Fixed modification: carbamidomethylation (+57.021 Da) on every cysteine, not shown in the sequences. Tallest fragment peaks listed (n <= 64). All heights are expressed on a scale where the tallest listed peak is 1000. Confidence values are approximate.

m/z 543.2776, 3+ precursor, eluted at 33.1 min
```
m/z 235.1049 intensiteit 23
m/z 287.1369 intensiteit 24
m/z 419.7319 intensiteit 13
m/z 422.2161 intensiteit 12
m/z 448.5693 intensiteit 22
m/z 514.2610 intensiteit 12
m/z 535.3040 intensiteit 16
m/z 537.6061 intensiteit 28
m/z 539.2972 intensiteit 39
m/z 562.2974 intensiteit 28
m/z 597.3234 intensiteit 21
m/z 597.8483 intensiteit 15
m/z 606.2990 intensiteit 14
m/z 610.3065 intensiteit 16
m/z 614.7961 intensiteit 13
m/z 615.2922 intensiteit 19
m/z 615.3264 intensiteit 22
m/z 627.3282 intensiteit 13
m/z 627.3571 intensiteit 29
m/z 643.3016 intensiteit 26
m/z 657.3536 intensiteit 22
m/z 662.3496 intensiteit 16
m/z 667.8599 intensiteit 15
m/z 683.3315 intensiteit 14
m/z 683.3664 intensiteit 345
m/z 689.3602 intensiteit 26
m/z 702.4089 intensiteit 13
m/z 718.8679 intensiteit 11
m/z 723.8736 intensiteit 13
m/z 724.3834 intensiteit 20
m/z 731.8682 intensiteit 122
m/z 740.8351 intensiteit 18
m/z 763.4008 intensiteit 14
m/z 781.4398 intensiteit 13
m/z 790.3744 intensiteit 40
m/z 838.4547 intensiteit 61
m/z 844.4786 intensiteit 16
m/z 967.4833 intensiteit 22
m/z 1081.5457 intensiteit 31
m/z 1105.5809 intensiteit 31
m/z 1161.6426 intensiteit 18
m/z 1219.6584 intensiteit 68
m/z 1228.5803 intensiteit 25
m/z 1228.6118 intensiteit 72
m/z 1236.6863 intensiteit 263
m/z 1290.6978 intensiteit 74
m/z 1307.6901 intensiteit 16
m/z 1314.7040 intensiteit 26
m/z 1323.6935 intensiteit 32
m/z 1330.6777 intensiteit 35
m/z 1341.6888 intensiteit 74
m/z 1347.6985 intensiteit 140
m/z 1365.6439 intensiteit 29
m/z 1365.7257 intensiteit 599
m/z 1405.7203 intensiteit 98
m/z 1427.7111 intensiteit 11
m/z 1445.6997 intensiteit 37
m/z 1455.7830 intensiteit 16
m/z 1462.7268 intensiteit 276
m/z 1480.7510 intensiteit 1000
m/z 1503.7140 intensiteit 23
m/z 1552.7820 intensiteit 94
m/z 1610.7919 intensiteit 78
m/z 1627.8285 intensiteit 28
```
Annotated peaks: y3+ +PNG at 287.1369 | y6+ +ARL at 627.3571 | y8+ +PN at 838.4547 | y8++ at 419.7319 | y9+ +E at 967.4833 | y10++ +R at 562.2974 | y11+ +L at 1236.6863 | y12+ +E at 1365.7257 | y12++ at 683.3664 | y13+ +D at 1480.7510 | b6+ at 790.3744 | b10+ at 1228.6118 | b11+ +L at 1341.6888 | b13+ +PN at 1552.7820 | y5-NH3+ at 539.2972 | y7-NH3+ at 724.3834 | y10-H2O+ at 1105.5809 | y11-NH3+ at 1219.6584 | y12-H2O+ at 1347.6985 | y13-H2O+ at 1462.7268 | y13-H2O++ at 731.8682 | b10-NH3++ at 606.2990 | b11-H2O+ at 1323.6935 | b11-H2O++ at 662.3496 | a2+ at 235.1049 | precursor-NH3+++ at 537.6061 | precursor+ at 1627.8285 | int. DELR at 514.2610
Match: FDELREPNARLPNG
Estimated probability: 0.99
PTMs: none
Explained intensity: 80%
Termini: one end was not made by the enzyme
Residues the ladder does not order: P7-N8, A9-R10, P12-N13

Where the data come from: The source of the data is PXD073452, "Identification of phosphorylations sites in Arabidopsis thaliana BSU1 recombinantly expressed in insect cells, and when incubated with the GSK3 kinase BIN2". Biological source: Arabidopsis thaliana. Proteins were subjected to digestion with chymotrypsin.